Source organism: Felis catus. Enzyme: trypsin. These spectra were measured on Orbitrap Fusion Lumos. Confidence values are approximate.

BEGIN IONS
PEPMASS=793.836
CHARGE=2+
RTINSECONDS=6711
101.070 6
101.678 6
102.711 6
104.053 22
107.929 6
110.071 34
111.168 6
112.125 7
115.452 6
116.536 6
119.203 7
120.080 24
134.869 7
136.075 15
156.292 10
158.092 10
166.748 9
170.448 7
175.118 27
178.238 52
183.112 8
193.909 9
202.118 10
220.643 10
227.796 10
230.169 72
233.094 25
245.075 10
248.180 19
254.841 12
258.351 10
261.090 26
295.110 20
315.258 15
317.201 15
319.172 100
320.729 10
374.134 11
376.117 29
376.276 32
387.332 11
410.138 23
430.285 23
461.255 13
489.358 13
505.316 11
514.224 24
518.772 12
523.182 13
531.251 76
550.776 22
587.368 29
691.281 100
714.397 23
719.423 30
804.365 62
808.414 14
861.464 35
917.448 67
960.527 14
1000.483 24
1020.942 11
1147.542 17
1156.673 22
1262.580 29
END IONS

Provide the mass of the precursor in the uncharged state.
Neutral mass: 1585.657 Da; formula: (m/z − 1.00728) × 2.

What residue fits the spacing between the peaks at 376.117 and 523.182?
The spacing comes out at 147.065. That corresponds to phenylalanine (F), residue mass 147.068.

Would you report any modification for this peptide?
Yes. On the peptide: oxidation on M5 and carbamidomethylation on C8.

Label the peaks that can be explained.
- y6, 691.28
- y3, 319.17
- y5, 531.25
- y8, 917.45
- y7, 804.37
- b3, 376.12
- y11-CH4SO, 1262.58
- y1, 175.12
- b2, 261.09
- a2, 233.09
- y9-CH4SO, 1000.48
- F immonium, 120.08
- y5-NH3, 514.22
- int DFM(ox), 410.14
- M immonium, 104.05
- int FM(ox), 295.11
- b4, 523.18
- y1-NH3, 158.09
- int ED, 245.08

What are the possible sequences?
MEDFM(ox)LLC(cam)PDGSR - 0.99

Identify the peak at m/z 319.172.
m/z 319.172 corresponds to y3, i.e. the last 3 residues (GSR), charge 1+.

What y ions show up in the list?
y1, y3, y5, y6, y7 and y8.

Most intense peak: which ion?
The peak at m/z 691.281 comes from y6, that is, the last 6 residues (CPDGSR), charge 1+.